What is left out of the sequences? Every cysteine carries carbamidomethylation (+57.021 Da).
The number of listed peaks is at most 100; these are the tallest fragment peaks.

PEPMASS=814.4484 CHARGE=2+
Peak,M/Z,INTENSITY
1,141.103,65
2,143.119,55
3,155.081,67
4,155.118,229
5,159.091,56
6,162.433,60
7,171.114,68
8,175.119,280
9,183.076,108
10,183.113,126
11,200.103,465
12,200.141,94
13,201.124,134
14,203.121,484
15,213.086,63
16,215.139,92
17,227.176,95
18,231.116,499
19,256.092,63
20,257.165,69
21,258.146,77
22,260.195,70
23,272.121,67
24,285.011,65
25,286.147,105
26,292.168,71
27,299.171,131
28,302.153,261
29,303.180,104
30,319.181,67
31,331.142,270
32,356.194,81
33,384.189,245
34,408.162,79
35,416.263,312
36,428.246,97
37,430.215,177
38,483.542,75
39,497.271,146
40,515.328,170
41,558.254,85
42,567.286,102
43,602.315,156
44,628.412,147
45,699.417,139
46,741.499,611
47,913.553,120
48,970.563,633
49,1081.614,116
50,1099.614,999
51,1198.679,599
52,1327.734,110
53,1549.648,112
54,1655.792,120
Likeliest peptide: VMAQVEGGDLLVIQR, probability 0.99
Modified residues: none; Molecular formula: C70H122N20O22S; Theoretical neutral mass: 1626.8763 Da; Bond coverage: 12 of 14; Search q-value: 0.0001; Protein's organism: Madurella mycetomatis; Precursor neutral mass: 1626.882 Da; Order not shown by the fragments: V1-M2, G8-D9
What each peak is: y1+ at 175.119, AQ internal at 200.103, a2+ at 203.121, LL internal at 227.176, b2+ at 231.116, y2-NH3+ at 286.147, AQV internal at 299.171, b3+ at 302.153, y2+ at 303.180, MAQ internal at 331.142, y3+ at 416.263, b4+ at 430.215, y4+ at 515.328, y5+ at 628.412, y6+ at 741.499, y8+ at 913.553, y9+ at 970.563, y10-H2O+ at 1081.614, y10+ at 1099.614, y11+ at 1198.679

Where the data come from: The specimen is from Madurella mycetomatis. Madurella mycetomatis grain formation was studied in a Galleria mellonella larval infection model by transcriptomics. Digestion of the proteins employed trypsin. Instrument: Q Exactive, HCD.